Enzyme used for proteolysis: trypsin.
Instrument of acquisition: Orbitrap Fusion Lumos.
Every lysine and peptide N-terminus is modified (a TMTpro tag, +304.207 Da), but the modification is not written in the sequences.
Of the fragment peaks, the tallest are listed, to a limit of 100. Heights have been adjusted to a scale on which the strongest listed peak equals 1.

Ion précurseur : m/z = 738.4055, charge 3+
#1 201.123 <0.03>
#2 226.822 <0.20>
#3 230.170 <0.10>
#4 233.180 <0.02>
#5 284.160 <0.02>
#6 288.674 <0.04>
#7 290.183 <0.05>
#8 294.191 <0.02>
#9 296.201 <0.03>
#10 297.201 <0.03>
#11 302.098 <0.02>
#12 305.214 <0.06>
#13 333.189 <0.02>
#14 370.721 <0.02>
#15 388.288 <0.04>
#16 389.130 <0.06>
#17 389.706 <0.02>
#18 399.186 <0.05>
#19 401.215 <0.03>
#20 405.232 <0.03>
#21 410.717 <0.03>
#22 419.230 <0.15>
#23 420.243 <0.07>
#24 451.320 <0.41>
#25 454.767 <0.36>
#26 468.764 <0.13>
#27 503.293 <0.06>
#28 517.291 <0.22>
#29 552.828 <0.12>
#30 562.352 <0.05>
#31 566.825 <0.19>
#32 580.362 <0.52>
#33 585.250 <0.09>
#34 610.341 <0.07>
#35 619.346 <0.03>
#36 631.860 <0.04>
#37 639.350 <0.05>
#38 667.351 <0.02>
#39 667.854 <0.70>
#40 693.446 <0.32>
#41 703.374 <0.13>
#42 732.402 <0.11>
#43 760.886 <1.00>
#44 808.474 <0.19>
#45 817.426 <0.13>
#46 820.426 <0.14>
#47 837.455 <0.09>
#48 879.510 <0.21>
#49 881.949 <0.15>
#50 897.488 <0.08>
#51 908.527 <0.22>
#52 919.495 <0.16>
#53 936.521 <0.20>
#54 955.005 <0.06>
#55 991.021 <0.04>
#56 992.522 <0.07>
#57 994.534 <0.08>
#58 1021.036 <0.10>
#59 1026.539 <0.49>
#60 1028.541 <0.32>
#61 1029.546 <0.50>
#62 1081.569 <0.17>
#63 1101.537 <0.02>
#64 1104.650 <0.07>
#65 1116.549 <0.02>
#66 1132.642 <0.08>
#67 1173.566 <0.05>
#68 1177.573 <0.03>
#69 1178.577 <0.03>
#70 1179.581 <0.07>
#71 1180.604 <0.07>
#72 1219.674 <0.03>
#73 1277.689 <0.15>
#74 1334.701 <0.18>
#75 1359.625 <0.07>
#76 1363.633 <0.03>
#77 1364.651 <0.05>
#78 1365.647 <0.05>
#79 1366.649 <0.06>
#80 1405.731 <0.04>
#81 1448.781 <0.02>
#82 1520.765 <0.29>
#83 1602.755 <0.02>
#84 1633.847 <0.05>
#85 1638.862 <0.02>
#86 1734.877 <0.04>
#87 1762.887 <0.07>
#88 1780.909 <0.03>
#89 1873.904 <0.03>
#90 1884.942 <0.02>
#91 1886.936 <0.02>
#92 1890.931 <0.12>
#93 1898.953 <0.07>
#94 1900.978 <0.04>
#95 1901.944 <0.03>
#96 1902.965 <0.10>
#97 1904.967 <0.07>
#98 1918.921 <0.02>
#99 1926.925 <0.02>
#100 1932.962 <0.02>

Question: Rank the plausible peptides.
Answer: DRFNVPVSDADIEK
ID confidence: 0.99
Other contenders: none found

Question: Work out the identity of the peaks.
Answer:
760.886 → b11^2+
667.854 → b9^2+
580.362 → y2
451.320 → y1
693.446 → y3
1520.765 → b11
908.527 → a5
517.291 → b6^2+
879.510 → y5
936.521 → b5
566.825 → b7^2+
808.474 → y4
1334.701 → b9
1081.569 → y7
919.495 → b5-NH3
1277.689 → y9
419.230 → b4^2+
881.949 → b13^2+
820.426 → b4-NH3
703.374 → b10^2+
468.764 → b5^2+
817.426 → b12^2+
732.402 → parent-H2O^3+
585.250 → int. PVSDAD
837.455 → b4
994.534 → y6
897.488 → y13^2+
1132.642 → b7
610.341 → b8^2+
1762.887 → b13
1104.650 → a7
420.243 → b1
305.214 → cleaved tag
389.130 → int. SDAD
562.352 → y2-H2O
399.186 → int. PVSD
639.350 → y9^2+
1633.847 → b12
1405.731 → b10
288.674 → b2^2+
410.717 → b4-NH3^2+
1219.674 → b8
284.160 → int. PVS
302.098 → int. DAD

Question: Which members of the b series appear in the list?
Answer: b1, b2, b4, b5, b6, b7, b8, b9, b10, b11, b12 and b13.